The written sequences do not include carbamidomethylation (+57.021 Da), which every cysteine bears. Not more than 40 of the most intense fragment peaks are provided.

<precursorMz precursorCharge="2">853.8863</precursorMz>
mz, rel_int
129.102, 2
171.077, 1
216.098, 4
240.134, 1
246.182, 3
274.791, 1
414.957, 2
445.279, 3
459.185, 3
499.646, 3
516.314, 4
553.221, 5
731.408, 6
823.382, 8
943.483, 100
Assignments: 246.182 -> y2, 445.279 -> y4, 516.314 -> y5, 731.408 -> y7, 943.483 -> y9, 216.098 -> b2, 459.185 -> b4
Sequence: NTDQASM(ox)PDNTAAQKV
Conf.: 90%
PTMs: oxidation on M7

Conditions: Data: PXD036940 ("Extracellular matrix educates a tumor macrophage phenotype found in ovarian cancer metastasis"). This sample is of Homo sapiens origin. The protease used was trypsin. Acquisition was done on Q Exactive.